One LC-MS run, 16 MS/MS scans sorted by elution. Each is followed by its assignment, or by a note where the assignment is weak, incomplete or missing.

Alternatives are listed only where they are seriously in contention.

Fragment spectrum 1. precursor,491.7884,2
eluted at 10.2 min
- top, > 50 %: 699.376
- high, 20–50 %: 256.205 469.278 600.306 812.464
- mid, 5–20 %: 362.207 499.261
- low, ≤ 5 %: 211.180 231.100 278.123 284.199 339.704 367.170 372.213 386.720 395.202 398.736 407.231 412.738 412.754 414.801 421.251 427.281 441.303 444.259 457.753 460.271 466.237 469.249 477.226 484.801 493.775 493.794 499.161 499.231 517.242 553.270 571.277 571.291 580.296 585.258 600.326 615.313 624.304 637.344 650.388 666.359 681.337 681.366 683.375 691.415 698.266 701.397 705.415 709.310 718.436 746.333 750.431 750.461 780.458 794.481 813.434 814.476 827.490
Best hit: (+57.02)-LLVTHGASK - 85%
Formula: C43H75N13O13; Calculated monoisotopic mass: 981.5607 Da; Cleavages seen: 6 of 8; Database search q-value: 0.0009; From protein: Fc gamma binding protein (FCGBP, A0AAA9SGY6); Location: 1771-1779; Organism: Bos taurus; Stretches of unproven order: A7-K9
Peak identities: {"362.207": "y4+", "499.261": "y5+", "600.306": "y6+", "699.376": "y7+", "812.464": "y8+", "284.199": "b2+", "339.704": "b6++", "681.366": "y7-H2O+", "256.205": "a2+", "367.170": "int. THGA", "395.202": "int. VTHG"}

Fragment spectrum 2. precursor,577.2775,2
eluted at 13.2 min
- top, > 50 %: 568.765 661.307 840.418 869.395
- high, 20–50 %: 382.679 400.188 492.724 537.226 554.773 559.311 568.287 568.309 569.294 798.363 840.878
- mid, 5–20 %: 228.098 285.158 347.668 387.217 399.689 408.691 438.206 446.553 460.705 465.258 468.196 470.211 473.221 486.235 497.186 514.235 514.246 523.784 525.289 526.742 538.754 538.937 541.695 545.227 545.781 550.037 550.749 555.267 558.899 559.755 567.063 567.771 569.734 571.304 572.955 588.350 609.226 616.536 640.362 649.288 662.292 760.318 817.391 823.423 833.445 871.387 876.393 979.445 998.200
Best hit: unassigned

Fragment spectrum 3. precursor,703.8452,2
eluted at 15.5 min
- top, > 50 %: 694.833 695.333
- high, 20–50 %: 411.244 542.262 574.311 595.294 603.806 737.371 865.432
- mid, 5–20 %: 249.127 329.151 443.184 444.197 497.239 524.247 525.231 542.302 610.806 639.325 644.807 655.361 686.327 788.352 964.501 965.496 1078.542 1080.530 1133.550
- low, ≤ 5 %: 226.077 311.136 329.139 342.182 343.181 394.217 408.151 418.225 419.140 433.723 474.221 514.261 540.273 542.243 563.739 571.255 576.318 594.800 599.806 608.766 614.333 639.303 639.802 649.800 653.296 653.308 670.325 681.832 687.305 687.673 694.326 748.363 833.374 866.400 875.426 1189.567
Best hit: Q(+0.98)AQNVQYYHVR - 98%
Formula: C62H91N19O19; Calculated monoisotopic mass: 1405.6739 Da; Cleavages seen: 8 of 10; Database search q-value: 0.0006; From protein: Peptidoglycan recognition protein 1 (PGLYRP1, Q8SPP7); Location: 70-80; Organism: Bos taurus; Stretches of unproven order: H9-R11
Peak identities: {"411.244": "y3+", "574.311": "y4+", "737.371": "y5+", "865.432": "y6+", "964.501": "y7+", "1078.542": "y8+", "603.806": "y9++", "639.325": "y10++", "329.151": "b3+", "443.184": "b4+", "542.262": "b5+", "670.325": "b6+", "833.374": "b7+", "394.217": "y3-NH3+", "1189.567": "y9-NH3+", "595.294": "y9-NH3++", "311.136": "b3-H2O+", "524.247": "b5-H2O+", "525.231": "b5-NH3+", "653.296": "b6-NH3+", "514.261": "a5+", "694.833": "precursor-H2O++", "695.333": "precursor-NH3++"}

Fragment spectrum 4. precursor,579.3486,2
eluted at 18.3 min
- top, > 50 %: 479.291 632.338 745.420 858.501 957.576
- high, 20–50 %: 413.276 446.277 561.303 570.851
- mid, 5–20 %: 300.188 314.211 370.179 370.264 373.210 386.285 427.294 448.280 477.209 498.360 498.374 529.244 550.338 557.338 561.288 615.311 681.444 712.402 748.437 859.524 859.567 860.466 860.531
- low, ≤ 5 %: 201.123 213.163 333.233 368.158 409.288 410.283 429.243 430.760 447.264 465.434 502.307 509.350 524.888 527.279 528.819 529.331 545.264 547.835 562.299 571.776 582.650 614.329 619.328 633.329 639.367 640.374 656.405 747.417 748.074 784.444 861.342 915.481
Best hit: TVVLLADNK(+57.02)K - 65% or TVVLLADNKK(+57.02) - 5%
Positional isomers that this scan does not fully resolve.
Peak identities (first sequence): {"446.277": "y3+", "561.303": "y4+", "632.338": "y5+", "745.420": "y6+", "373.210": "y6++", "858.501": "y7+", "957.576": "y8+", "479.291": "y8++", "528.819": "y9++", "201.123": "b2+", "300.188": "b3+", "413.276": "b4+", "429.243": "y3-NH3+", "614.329": "y5-H2O+", "615.311": "y5-NH3+"}

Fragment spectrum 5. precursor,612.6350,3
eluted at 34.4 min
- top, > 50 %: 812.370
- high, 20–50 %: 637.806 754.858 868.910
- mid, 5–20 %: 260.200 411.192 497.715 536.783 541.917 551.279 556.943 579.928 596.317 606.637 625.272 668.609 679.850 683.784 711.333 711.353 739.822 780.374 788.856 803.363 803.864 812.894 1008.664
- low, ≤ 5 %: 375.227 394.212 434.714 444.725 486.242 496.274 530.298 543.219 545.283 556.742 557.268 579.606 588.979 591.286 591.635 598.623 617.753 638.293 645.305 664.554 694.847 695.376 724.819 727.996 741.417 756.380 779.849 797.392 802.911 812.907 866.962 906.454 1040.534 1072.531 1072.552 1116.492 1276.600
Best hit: VLDSFSN(+0.98)GM(+15.99)KHLDDLK - 80% or VLDSFSN(+0.98)GMKH(+15.99)LDDLK - 15%
Positional isomers that this scan does not fully resolve.
From protein: Hemoglobin subunit beta (HBB, P02070); Location: 66-81; Organism: Bos taurus
Peak identities (first sequence): {"260.200": "y2+", "375.227": "y3+", "1072.552": "y9+", "536.783": "y9++", "637.806": "y11++", "711.333": "y12++", "754.858": "y13++", "812.370": "y14++", "541.917": "y14+++", "868.910": "y15++", "788.856": "b14++", "780.374": "y14-CH4SO++", "803.864": "y14-NH3++", "803.363": "b8-H2O+", "779.849": "b14-H2O++", "606.637": "precursor-H2O+++"}

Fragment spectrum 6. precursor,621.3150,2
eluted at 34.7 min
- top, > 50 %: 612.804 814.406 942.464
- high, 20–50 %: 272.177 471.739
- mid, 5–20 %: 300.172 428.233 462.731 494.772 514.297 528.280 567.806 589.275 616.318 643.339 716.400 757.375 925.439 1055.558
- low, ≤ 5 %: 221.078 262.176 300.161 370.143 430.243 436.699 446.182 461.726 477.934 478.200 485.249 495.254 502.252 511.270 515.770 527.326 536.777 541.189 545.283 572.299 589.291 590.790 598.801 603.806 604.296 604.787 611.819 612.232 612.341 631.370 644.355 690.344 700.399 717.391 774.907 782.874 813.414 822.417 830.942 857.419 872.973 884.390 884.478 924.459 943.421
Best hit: WLQGNQ(+0.98)ELPR - 98%
Formula: C55H84N16O17; Calculated monoisotopic mass: 1240.6200 Da; Cleavages seen: 6 of 9; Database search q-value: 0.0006; Stretches of unproven order: E7-R10
Peak identities: {"514.297": "y4+", "643.339": "y5+", "757.375": "y6+", "814.406": "y7+", "942.464": "y8+", "471.739": "y8++", "1055.558": "y9+", "528.280": "y9++", "300.172": "b2+", "428.233": "b3+", "485.249": "b4+", "924.459": "y8-H2O+", "925.439": "y8-NH3+", "462.731": "y8-H2O++", "272.177": "a2+", "612.804": "precursor-NH3++"}

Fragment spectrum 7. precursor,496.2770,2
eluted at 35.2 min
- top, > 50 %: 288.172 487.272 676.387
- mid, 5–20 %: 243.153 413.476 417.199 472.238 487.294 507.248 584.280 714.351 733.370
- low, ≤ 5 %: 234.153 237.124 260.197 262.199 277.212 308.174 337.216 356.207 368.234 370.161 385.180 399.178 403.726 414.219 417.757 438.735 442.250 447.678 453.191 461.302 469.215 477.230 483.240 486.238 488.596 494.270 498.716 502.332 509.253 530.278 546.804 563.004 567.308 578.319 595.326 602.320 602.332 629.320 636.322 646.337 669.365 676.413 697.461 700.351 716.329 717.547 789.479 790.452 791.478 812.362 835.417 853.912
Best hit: unidentified

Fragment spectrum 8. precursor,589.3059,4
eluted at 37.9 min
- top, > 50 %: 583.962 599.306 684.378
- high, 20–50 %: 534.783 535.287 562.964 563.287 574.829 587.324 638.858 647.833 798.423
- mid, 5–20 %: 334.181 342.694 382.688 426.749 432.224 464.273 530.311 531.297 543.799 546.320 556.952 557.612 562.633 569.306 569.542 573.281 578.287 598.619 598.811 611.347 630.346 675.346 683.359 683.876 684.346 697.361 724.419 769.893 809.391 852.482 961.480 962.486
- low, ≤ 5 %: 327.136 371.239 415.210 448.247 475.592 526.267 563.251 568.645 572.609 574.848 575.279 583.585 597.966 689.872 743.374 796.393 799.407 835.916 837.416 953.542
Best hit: RGHLFLQTDQ(+0.98)PVYNPGQQVR - 95%
Formula: C104H160N32O31; Calculated monoisotopic mass: 2353.1927 Da; Cleavages seen: 13 of 19; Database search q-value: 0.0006; From protein: Complement component 4A (C4A, A0AAA9S3H4); Location: 138-157; Organism: Bos taurus; Stretches of unproven order: R1-L4, Q17-R20
Peak identities: {"530.311": "y4+", "587.324": "y5+", "684.378": "y6+", "342.694": "y6++", "798.423": "y7+", "961.480": "y8+", "464.273": "b4+", "611.347": "b5+", "724.419": "b6+", "852.482": "b7+", "426.749": "b7++", "953.542": "b8+", "534.783": "b9++", "599.306": "b10++", "647.833": "b11++", "432.224": "b11+++", "697.361": "b12++", "835.916": "b14++", "557.612": "b14+++", "334.181": "y6-NH3++", "526.267": "b9-NH3++", "769.893": "b13-H2O++", "535.287": "b9++ 13C"}

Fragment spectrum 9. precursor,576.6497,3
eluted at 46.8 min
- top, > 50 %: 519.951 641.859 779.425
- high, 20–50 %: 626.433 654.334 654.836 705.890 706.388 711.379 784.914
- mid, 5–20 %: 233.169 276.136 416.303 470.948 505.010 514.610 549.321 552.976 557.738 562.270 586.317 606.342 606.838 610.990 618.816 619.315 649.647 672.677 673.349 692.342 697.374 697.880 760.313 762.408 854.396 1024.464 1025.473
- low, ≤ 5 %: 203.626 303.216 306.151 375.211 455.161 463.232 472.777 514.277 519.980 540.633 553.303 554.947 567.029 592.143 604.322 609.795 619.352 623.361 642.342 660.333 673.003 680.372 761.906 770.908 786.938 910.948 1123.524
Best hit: AVFQANQ(+0.98)DNLPILKR - 65% or AVFQANQDN(+0.98)LPILKR - 25% or AVFQAN(+0.98)QDNLPILKR - 5%
Positional isomers that this scan does not fully resolve.
From protein: Sodium/potassium-transporting ATPase subunit alpha-1 (ATP1A1, Q08DA1); Location: 429-443; Organism: Bos taurus
Peak identities (first sequence): {"303.216": "y2+", "416.303": "y3+", "626.433": "y5+", "549.321": "y9++", "606.342": "y10++", "641.859": "y11++", "705.890": "y12++", "779.425": "y13++", "519.951": "y13+++", "552.976": "y14+++", "697.374": "y12-NH3++", "770.908": "y13-NH3++", "697.880": "y12-NH3++ 13C", "706.388": "y12++ 13C"}

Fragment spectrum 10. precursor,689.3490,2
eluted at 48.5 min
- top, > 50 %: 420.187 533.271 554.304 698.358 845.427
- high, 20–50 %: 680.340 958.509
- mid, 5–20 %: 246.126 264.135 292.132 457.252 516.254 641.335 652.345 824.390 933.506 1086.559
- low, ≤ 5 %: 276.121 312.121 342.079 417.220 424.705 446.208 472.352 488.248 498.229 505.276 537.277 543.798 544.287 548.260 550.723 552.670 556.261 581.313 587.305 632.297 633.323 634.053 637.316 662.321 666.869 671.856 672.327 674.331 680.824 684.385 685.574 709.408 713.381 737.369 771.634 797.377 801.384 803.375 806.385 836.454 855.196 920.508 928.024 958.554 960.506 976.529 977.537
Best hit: (+57.02)-SFQLFGSPPGQR - 70%
Peak identities: {"457.252": "y4+", "554.304": "y5+", "641.335": "y6+", "698.358": "y7+", "845.427": "y8+", "958.509": "y9+", "1086.559": "y10+", "292.132": "b2+", "420.187": "b3+", "533.271": "b4+", "680.340": "b5+", "737.369": "b6+", "824.390": "b7+", "537.277": "y5-NH3+", "806.385": "b7-H2O+", "264.135": "a2+", "505.276": "a4+", "652.345": "a5+"}

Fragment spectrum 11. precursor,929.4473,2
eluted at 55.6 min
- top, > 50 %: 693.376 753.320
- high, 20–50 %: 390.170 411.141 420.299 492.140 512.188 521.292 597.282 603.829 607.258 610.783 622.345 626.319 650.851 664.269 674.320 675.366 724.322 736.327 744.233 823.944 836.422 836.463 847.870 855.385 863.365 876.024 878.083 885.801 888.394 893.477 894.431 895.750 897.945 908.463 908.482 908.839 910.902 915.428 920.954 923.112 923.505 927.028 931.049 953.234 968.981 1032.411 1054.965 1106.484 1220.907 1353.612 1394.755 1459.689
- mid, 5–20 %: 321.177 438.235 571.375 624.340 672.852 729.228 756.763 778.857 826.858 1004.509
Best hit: N(+0.98)ADVNNIYM(+15.99)LATTVSSK - 30% or NADVN(+0.98)NIYM(+15.99)LATTVSSK - 20% or NADVNN(+0.98)IYM(+15.99)LATTVSSK - 15%
Positional isomers that this scan does not fully resolve.
Peak identities (first sequence): {"321.177": "y3+", "521.292": "y5+", "622.345": "y6+", "693.376": "y7+", "836.422": "y15++", "675.366": "y7-H2O+", "724.322": "b7-H2O+"}

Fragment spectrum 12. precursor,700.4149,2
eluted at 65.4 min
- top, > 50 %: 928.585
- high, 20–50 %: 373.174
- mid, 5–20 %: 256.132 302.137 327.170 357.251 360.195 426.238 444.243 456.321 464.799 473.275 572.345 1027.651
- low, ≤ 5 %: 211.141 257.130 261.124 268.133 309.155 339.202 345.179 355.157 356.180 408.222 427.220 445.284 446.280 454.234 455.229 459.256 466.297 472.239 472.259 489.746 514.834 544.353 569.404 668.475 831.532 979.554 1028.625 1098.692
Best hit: S(+27.99)SVAVPYVIVPLK - 35% or SS(+27.99)VAVPYVIVPLK - 35% or (+27.99)-SSVAVPYVIVPLK - 20%
Positional isomers that this scan does not fully resolve.
From protein: Complement C3 (C3, Q2UVX4); Location: 891-903; Organism: Bos taurus
Peak identities (first sequence): {"357.251": "y3+", "456.321": "y4+", "569.404": "y5+", "668.475": "y6+", "831.532": "y7+", "928.585": "y8+", "464.799": "y8++", "1027.651": "y9+", "1098.692": "y10+", "302.137": "b3+", "373.174": "b4+", "472.239": "b5+", "355.157": "b4-H2O+", "454.234": "b5-H2O+", "345.179": "a4+", "444.243": "a5+", "261.124": "int. PY", "360.195": "int. VPY", "473.275": "int. PYVI", "572.345": "int. PYVIV"}

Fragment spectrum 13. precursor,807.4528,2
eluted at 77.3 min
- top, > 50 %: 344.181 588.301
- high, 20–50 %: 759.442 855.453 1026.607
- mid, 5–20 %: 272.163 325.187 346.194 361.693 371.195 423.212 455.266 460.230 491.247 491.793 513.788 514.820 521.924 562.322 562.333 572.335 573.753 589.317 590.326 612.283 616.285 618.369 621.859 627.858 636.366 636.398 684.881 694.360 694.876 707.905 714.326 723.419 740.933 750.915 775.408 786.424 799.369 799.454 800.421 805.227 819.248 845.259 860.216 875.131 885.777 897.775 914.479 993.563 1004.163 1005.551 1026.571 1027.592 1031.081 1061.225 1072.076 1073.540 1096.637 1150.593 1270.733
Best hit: LLQEKFPGIPFPLD - 99%
Formula: C79H120N16O20; Calculated monoisotopic mass: 1612.8865 Da; Cleavages seen: 7 of 13; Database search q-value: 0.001; From protein: Hemopexin (HPX, Q3SZV7); Location: 132-145; Organism: Bos taurus; Termini: one end was not made by the enzyme; Stretches of unproven order: Q3-F6, P7-I9, P12-L13
Peak identities: {"344.181": "y3+", "491.247": "y4+", "588.301": "y5+", "855.453": "y8+", "694.360": "y12++", "750.915": "y13++", "759.442": "b6+", "1026.607": "b9+", "562.333": "b10++", "1270.733": "b11+", "740.933": "b13++", "371.195": "int. LQE", "455.266": "int. IPFP"}

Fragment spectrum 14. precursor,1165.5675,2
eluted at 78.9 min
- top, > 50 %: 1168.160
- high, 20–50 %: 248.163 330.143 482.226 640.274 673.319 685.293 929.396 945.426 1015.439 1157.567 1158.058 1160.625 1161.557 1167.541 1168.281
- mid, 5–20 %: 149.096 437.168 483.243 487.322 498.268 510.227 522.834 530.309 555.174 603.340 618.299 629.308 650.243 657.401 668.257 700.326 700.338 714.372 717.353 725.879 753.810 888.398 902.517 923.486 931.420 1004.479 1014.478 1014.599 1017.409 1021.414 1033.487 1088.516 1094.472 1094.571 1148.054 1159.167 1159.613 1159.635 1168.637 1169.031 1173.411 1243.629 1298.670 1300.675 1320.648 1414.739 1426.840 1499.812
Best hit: no reliable match

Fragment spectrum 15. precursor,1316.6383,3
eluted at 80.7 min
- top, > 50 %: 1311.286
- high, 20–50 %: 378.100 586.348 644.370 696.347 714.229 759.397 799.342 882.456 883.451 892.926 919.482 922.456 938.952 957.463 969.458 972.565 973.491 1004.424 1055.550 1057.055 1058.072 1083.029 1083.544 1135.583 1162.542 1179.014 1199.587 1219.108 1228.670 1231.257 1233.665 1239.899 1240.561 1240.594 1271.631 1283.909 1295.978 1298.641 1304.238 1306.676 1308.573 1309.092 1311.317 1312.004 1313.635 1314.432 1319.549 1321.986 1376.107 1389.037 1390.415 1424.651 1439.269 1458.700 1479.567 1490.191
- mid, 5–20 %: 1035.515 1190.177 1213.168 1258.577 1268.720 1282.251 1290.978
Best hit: DLMDDLKSELSGNFEQVILGM(+31.99)M(+15.99)TPTVLYDVQELR - 15% or DLM(+15.99)DDLKSELSGNFEQVILGM(+31.99)MTPTVLYDVQELR - 15% or DLM(+15.99)DDLKSELSGNFEQVILGMM(+31.99)TPTVLYDVQELR - 5%
Positional isomers that this scan does not fully resolve.
Peak identities (first sequence): {"644.370": "y5+", "759.397": "y6+", "922.456": "y7+", "957.463": "y16++", "1240.594": "y32+++", "1308.573": "b23++", "1313.635": "y22-H2O++"}

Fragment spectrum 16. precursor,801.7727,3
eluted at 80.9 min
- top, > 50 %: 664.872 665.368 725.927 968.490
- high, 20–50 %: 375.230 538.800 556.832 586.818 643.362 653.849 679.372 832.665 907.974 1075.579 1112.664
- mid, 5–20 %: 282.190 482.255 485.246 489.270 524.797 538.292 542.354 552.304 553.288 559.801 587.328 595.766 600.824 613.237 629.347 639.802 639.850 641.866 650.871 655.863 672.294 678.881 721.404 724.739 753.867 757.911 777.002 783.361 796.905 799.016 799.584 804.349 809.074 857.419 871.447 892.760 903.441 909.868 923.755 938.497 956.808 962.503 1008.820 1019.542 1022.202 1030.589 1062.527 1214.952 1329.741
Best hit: VPTAHLEDVLPLAEDITTILSK(+27.99) - 30%
Peak identities: {"375.230": "y3+", "559.801": "y10++", "664.872": "y12++", "721.404": "y13++", "962.503": "b9+", "1075.579": "b10+", "538.292": "b10++", "586.818": "b11++", "643.362": "b12++", "678.881": "b13++", "907.974": "b17++", "655.863": "y12-H2O++", "665.368": "y12++ 13C"}

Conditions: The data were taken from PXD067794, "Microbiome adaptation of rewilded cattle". Sample origin: Bos taurus. The sample was digested using trypsin. MS used: timsTOF Pro.